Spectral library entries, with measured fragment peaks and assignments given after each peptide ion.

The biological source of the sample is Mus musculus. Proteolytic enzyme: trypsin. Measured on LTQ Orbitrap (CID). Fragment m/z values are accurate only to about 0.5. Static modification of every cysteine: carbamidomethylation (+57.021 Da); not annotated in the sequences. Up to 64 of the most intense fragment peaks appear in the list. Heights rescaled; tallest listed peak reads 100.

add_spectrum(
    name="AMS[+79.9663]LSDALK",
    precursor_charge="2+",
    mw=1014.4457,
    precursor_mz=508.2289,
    mz=np.array([175.00, 202.93, 260.32, 272.11, 273.11, 312.06, 331.26, 332.28, 357.33, 358.26, 361.02, 370.04, 384.47, 385.12, 386.07, 394.94, 417.37, 422.89, 423.86, 446.35, 451.40, 453.90, 455.13, 459.29, 460.57, 462.01, 468.35, 472.53, 473.49, 478.50, 481.97, 489.89, 490.54, 496.65, 499.19, 499.99, 500.73, 518.92, 533.29, 534.30, 552.34, 568.49, 570.33, 646.36, 647.42, 659.34, 685.22, 686.38, 697.55, 704.61, 715.31, 716.46, 771.26, 772.26, 789.26, 795.28, 796.47, 813.23, 814.36, 842.25, 869.29, 869.92, 944.42]),
    relInt=np.array([10, 15, 3, 3, 1, 2, 5, 2, 2, 12, 1, 5, 3, 9, 2, 2, 1, 3, 2, 9, 1, 1, 1, 100, 1, 2, 2, 8, 2, 1, 1, 4, 2, 3, 20, 3, 2, 3, 23, 4, 2, 1, 2, 8, 3, 1, 1, 1, 3, 2, 21, 8, 4, 5, 1, 2, 1, 40, 11, 1, 3, 1, 1]),
    ann=["a2", "b2", "y2", "b3-H3PO4", "", "", "y3", "", "", "y7-H3PO4++", "", "b3", "", "b4-H3PO4", "b4-H3PO4 isotope", "", "", "", "", "y4", "", "", "", "precursor-H3PO4++", "", "", "", "", "", "", "", "", "", "", "precursor-H2O++", "", "", "", "y5", "y5 isotope", "", "", "", "y6", "y6 isotope", "", "", "", "", "", "y7-H3PO4", "y7-H3PO4 isotope", "b8-H3PO4", "", "", "", "", "y7", "y7 isotope", "", "b8", "", ""]
)
ID confidence: very strong, 99%

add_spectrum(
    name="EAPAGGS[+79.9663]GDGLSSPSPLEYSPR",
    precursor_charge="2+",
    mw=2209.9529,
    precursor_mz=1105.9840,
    mz=np.array([359.34, 522.35, 651.31, 678.10, 687.18, 720.37, 724.42, 728.30, 763.08, 804.00, 822.43, 844.19, 861.40, 862.54, 873.07, 875.93, 894.29, 895.45, 899.43, 922.43, 957.12, 963.21, 965.35, 974.28, 975.28, 981.45, 988.05, 992.35, 997.27, 1006.26, 1015.31, 1027.44, 1032.26, 1039.36, 1045.45, 1046.58, 1048.23, 1050.30, 1053.13, 1057.17, 1063.25, 1068.39, 1079.24, 1084.84, 1088.11, 1089.40, 1130.35, 1132.49, 1133.61, 1148.57, 1149.39, 1181.66, 1219.46, 1220.59, 1234.94, 1296.05, 1332.23, 1389.63, 1390.83, 1496.89, 1525.16, 1561.50, 1761.87, 1852.54]),
    relInt=np.array([6, 10, 7, 7, 4, 5, 6, 6, 4, 6, 7, 5, 30, 7, 12, 6, 8, 4, 4, 6, 19, 9, 5, 13, 16, 8, 6, 4, 5, 66, 7, 4, 5, 19, 38, 8, 28, 6, 8, 100, 12, 8, 9, 12, 43, 8, 6, 37, 19, 5, 4, 6, 40, 6, 5, 4, 10, 14, 5, 5, 5, 5, 6, 4]),
    ann=["", "y4", "y5", "", "", "", "", "", "", "", "", "", "y7", "y7 isotope", "y18-H3PO4++", "", "b11-H3PO4", "b11-H3PO4 isotope", "", "", "y20-H3PO4++ or y19++", "", "", "b11-H2O", "b11-NH3", "b12-H3PO4", "", "b11", "", "y20++", "", "y9-H2O", "", "", "y9", "y9 isotope", "", "", "", "precursor-H3PO4++", "", "b13-H3PO4", "b12", "", "", "", "", "y10", "y10 isotope", "", "", "", "y11", "y11 isotope", "", "", "", "y13", "y13 isotope", "", "", "", "", ""]
)
ID confidence: very strong, 99%